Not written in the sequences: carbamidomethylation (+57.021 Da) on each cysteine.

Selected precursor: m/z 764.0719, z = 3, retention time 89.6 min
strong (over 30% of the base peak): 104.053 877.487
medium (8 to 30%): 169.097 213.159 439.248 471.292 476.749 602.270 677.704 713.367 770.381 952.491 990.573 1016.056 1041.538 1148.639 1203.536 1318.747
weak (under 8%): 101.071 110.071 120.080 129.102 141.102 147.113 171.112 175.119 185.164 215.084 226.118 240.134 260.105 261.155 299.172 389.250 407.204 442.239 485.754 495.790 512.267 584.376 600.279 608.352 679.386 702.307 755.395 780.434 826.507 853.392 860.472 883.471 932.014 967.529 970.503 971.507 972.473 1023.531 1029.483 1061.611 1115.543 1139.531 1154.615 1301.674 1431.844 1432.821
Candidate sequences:
* AGMPAGCTLLGLSALPTAHPLNK 99%
Calculated mass: 2289.1973 Da; Precursor mass error: -1.5 ppm; Stretches of unproven order: A1-M3, G6-L10, P20-L21
Peak assignments: 101.071 a2 | 104.053 immonium M | 110.071 immonium H | 129.102 y1-18 | 141.102 int. PA-28 | 147.113 y1 | 169.097 int. PA | 171.112 int. LG | 226.118 int. PAG | 260.105 b3 | 261.155 y2 | 407.204 int. PTAH | 439.248 y8^2+ | 471.292 y4 | 495.790 y9^2+ | 600.279 int. PAGCTL | 608.352 y5 | 677.704 y20^3+ | 679.386 y6 | 780.434 y7 | 877.487 y8 | 932.014 y18^2+ | 967.529 y19^2+ | 990.573 y9 | 1016.056 y20^2+ | 1029.483 b11 | 1061.611 y10 | 1148.639 y11 | 1318.747 y13

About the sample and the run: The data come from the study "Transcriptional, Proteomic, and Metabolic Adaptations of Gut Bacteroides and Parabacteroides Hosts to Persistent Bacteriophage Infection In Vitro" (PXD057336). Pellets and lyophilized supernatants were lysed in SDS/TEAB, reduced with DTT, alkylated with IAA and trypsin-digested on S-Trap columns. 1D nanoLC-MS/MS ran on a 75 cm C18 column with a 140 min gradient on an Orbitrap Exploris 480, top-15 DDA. Proteolytic enzyme: trypsin. Which instrument and fragmentation? Orbitrap Exploris 480 and HCD.